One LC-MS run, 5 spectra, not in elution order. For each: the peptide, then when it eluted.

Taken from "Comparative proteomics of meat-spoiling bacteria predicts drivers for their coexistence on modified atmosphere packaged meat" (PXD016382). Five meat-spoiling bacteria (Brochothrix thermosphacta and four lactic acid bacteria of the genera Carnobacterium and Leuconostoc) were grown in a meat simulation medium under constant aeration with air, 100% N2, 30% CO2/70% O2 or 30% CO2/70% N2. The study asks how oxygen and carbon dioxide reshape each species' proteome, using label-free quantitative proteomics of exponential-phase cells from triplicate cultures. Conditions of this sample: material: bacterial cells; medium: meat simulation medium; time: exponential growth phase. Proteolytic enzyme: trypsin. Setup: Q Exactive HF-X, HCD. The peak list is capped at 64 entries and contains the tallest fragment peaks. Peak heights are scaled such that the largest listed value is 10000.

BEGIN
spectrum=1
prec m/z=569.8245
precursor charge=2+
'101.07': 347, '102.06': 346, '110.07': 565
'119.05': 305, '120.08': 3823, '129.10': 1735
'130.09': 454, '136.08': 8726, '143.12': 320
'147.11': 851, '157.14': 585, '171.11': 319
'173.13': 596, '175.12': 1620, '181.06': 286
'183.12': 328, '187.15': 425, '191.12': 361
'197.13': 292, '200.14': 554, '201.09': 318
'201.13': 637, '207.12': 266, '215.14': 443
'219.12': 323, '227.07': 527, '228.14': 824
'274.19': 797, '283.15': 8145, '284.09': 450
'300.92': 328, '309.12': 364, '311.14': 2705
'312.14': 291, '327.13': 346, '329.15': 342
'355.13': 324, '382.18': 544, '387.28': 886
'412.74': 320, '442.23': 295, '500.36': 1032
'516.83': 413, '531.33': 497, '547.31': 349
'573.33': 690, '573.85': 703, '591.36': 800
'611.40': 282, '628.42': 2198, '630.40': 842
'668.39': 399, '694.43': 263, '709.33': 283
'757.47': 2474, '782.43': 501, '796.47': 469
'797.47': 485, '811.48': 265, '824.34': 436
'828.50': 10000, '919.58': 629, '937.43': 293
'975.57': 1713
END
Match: YFAEQLIVR, secure, 99%
Identified fragments: 101.07 is imm. Q; 102.06 is imm. E; 120.08 is imm. F; 136.08 is imm. Y; 175.12 is y1; 191.12 is int(FA-CO); 201.09 is int(AE); 219.12 is int(FA); 274.19 is y2; 283.15 is a2; 311.14 is b2; 329.15 is int(AEQ); 382.18 is b3; 387.28 is y3; 442.23 is int(AEQL); 500.36 is y4; 611.40 is y5-NH3; 628.42 is y5; 757.47 is y6; 811.48 is y7-NH3; 828.50 is y7; 975.57 is y8
Recorded at 50.8 min

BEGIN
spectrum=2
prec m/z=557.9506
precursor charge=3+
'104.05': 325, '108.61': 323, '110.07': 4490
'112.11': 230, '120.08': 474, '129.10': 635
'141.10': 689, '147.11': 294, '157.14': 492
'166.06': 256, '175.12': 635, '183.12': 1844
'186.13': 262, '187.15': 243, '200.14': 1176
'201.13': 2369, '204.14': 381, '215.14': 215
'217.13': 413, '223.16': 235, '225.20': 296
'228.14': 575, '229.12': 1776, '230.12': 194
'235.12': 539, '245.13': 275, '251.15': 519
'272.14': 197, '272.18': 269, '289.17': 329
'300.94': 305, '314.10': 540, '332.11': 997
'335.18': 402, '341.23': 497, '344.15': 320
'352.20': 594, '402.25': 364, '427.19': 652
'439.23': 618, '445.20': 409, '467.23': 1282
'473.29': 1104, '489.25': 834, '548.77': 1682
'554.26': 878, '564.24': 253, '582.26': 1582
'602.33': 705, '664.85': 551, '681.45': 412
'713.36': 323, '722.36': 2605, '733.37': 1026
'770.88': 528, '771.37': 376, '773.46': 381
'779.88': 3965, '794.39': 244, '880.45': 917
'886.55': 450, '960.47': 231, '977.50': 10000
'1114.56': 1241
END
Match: LDDTIHPFMEALNR, secure, 99%
Identified fragments: 104.05 is imm. M; 110.07 is imm. H; 120.08 is imm. F; 175.12 is y1; 187.15 is int(TI-CO); 200.14 is int(LN-CO); 201.13 is a2; 215.14 is int(TI); 217.13 is int(PF-CO); 223.16 is int(IH-CO); 228.14 is int(LN); 229.12 is b2; 235.12 is int(HP); 245.13 is int(PF); 251.15 is int(IH); 272.14 is y2-NH3; 289.17 is y2; 314.10 is int(DDT-H2O); 332.11 is int(DDT); 344.15 is b3; 352.20 is int(TIH); 402.25 is y3; 427.19 is b4-H2O; 445.20 is b4; 467.23 is int(DTIH); 473.29 is y4; 489.25 is y8^2+; 548.77 is y9-H2O^2+; 602.33 is y5; 664.85 is y11^2+; 713.36 is y12-H2O^2+; 722.36 is y12^2+; 733.37 is y6; 770.88 is y13-H2O^2+; 771.37 is y13-NH3^2+; 779.88 is y13^2+; 880.45 is y7; 960.47 is y8-NH3; 977.50 is y8; 1114.56 is y9
Recorded at 52.5 min

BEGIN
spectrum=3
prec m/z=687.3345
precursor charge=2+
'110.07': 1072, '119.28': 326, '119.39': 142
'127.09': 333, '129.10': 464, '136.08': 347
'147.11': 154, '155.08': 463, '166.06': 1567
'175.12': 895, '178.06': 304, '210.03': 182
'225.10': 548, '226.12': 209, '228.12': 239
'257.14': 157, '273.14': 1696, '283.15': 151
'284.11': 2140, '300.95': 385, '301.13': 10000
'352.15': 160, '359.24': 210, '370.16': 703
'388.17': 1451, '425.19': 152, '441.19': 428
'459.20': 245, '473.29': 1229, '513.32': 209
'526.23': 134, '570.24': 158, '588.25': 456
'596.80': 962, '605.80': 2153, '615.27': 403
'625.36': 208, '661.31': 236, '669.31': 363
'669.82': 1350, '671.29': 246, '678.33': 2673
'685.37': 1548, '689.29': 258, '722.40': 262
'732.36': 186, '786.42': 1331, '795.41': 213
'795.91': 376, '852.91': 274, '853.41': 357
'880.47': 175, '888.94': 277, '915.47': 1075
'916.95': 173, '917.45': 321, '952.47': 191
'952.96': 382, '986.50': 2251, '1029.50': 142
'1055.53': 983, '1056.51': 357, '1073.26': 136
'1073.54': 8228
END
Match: YHSAETPDNALR, secure, 99%
Identified fragments: 110.07 is imm. H; 136.08 is imm. Y; 175.12 is y1; 225.10 is int(HS); 273.14 is a2; 301.13 is b2; 359.24 is y3; 370.16 is b3-H2O; 388.17 is b3; 425.19 is int(HSAE); 441.19 is b4-H2O; 459.20 is b4; 473.29 is y4; 570.24 is b5-H2O; 588.25 is b5; 596.80 is y11-H2O^2+; 605.80 is y11^2+; 661.31 is a6; 671.29 is b6-H2O; 678.33 is p-H2O^2+; 685.37 is y6; 689.29 is b6; 786.42 is y7; 915.47 is y8; 986.50 is y9; 1055.53 is y10-H2O; 1056.51 is y10-NH3; 1073.54 is y10
Recorded at 29.1 min

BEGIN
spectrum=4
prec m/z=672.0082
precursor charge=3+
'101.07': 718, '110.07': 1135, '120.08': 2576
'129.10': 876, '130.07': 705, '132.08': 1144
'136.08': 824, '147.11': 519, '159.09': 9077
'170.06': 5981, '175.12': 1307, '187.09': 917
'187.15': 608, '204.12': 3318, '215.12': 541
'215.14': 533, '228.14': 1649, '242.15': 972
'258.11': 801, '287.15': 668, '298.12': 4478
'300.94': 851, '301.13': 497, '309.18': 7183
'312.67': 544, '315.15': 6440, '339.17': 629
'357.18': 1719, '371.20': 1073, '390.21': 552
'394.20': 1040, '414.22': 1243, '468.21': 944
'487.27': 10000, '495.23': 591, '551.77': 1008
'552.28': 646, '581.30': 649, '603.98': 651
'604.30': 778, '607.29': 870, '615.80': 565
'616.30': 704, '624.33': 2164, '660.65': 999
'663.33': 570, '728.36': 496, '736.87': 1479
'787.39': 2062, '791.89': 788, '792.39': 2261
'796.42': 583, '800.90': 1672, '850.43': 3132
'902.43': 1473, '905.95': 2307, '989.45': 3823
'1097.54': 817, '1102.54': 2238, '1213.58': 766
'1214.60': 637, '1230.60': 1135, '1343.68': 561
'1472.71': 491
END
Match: WQVQELQLSDYHPSQR, secure, 99%
Identified fragments: 101.07 is imm. Q; 110.07 is imm. H; 136.08 is imm. Y; 159.09 is imm. W; 175.12 is y1; 228.14 is int(QV); 242.15 is int(LQ); 258.11 is int(QE); 287.15 is a2; 298.12 is b2-NH3; 301.13 is int(YH); 312.67 is y5^2+; 315.15 is b2; 339.17 is int(VQE-H2O); 357.18 is int(VQE); 371.20 is int(QEL); 390.21 is y3; 394.20 is y6^2+; 414.22 is b3; 487.27 is y4; 495.23 is y8^2+; 551.77 is y9^2+; 615.80 is y10^2+; 616.30 is y10^2+ M+1; 624.33 is y5; 728.36 is y12-NH3^2+; 736.87 is y12^2+; 787.39 is y6; 791.89 is y13-H2O^2+; 792.39 is y13-NH3^2+; 800.90 is y13^2+; 850.43 is y14^2+; 902.43 is y7; 905.95 is y15-NH3^2+; 989.45 is y8; 1102.54 is y9; 1213.58 is y10-NH3; 1230.60 is y10; 1343.68 is y11
Recorded at 48.0 min

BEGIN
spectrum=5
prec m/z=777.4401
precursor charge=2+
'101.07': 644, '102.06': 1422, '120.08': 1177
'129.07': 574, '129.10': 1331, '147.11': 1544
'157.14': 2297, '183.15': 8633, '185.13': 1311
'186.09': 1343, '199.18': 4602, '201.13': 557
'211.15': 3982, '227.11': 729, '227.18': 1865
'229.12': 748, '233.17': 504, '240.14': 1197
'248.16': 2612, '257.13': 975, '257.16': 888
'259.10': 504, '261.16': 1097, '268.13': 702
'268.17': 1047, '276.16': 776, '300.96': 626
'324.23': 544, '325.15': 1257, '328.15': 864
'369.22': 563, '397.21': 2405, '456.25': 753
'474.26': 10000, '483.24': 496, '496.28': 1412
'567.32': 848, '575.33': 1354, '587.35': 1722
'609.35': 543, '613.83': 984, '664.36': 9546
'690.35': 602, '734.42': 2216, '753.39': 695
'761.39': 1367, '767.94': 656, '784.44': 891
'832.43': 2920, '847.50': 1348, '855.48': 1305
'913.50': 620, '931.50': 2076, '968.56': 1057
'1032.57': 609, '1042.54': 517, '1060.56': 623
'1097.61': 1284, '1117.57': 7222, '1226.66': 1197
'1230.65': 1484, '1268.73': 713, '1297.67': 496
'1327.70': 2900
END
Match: IIPIGEVAADWLEK, secure, 99%
Identified fragments: 102.06 is imm. E; 129.10 is y1-H2O; 147.11 is y1; 199.18 is a2; 227.18 is b2; 268.17 is int(PIG); 276.16 is y2; 324.23 is b3; 397.21 is int(PIGE); 496.28 is int(PIGEV); 567.32 is int(PIGEVA); 575.33 is y4; 664.36 is y12^2+; 690.35 is y5; 761.39 is y6; 832.43 is y7; 913.50 is y8-H2O; 931.50 is y8; 1042.54 is y9-H2O; 1117.57 is y10; 1230.65 is y11; 1327.70 is y12
Probably mixed in: AITTLHFALEEAGQLFIPETK (3+), giving 185.13 is b2; 248.16 is y2; 474.26 is y4; 587.35 is y5; 734.42 is y6; 784.44 is b7; 847.50 is y7; 855.48 is b8; 968.56 is b9; 1097.61 is b10; 1226.66 is b11
Recorded at 63.8 min